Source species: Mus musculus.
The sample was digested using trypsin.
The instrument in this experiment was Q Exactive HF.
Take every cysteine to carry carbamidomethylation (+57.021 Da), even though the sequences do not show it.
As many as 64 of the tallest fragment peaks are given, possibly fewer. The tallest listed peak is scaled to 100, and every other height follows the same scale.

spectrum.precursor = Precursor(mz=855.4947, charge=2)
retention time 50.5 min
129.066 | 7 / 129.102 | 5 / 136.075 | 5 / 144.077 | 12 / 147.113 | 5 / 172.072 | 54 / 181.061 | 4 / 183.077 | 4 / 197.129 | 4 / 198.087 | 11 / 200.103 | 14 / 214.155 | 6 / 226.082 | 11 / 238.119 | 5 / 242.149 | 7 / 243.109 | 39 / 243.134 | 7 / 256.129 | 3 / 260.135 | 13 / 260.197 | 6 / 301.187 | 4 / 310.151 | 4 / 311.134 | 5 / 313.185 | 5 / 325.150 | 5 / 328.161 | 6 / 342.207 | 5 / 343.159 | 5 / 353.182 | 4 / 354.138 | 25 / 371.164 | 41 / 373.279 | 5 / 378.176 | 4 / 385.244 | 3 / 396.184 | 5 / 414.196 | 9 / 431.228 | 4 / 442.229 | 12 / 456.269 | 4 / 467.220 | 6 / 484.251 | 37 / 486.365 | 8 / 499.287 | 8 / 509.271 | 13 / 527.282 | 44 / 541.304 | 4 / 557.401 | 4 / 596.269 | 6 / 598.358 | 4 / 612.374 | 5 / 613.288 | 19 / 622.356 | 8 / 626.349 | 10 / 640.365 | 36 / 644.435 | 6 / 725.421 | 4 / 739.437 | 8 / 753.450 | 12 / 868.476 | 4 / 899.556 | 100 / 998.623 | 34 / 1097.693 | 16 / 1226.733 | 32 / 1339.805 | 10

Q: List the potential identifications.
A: (+43.01)-QAQIEVVPSASALIIK, probability 0.90

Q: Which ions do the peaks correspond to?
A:
y1-H2O	129.102
a1	144.077
y1	147.113
b1	172.072
int. VP	197.129
int. AQ	200.103
int. QI-CO	214.155
b2-NH3	226.082
int. PSA-H2O	238.119
int. QI	242.149
b2	243.109
int. IE	243.134
int. PSA	256.129
y2	260.197
int. AQI	313.185
int. PSAS	343.159
b3-NH3	354.138
b3	371.164
y3	373.279
int. SALI	385.244
int. PSASA	414.196
int. AQIE	442.229
b4-NH3	467.220
b4	484.251
y4	486.365
int. PSASAL	527.282
y5	557.401
b5-NH3	596.269
b5	613.288
y6	644.435
y9	899.556
y10	998.623
y11	1097.693
y12	1226.733

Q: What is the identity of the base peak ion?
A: m/z 899.556: y9, the last 9 residues (PSASALIIK), charge 1+.